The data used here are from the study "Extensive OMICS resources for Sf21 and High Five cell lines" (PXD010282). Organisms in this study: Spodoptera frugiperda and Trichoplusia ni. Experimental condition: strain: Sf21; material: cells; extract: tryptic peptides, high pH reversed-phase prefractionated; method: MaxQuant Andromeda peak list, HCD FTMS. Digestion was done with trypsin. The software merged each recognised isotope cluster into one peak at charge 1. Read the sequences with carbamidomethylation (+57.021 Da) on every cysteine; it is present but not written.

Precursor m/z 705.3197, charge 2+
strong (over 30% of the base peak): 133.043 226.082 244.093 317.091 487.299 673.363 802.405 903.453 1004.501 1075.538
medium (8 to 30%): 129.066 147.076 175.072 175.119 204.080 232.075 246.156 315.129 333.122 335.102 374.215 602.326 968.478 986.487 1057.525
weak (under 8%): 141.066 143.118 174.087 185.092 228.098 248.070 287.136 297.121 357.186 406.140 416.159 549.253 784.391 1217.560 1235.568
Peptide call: SSCATTEADLQAR
Conf.: 99%
Elemental formula: C54H92N18O24S
Mass error: -0.3 ppm
Bonds covered: 11 of 12
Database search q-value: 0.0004
Measured neutral mass: 1408.625 Da
Ion assignments:
175.12	y1+
246.16	y2+
374.22	y3+
487.30	y4+
602.33	y5+
673.36	y6+
802.41	y7+
903.45	y8+
1004.50	y9+
1075.54	y10+
1235.57	y11+
175.07	b2+
335.10	b3+
406.14	b4+
357.19	y3-NH3+
784.39	y7-H2O+
986.49	y9-H2O+
1057.53	y10-H2O+
1217.56	y11-H2O+
317.09	b3-H2O+
147.08	a2+
204.08	internal CA-CO
232.08	internal CA
248.07	internal SC
333.12	internal CAT
133.04	C(cam) immonium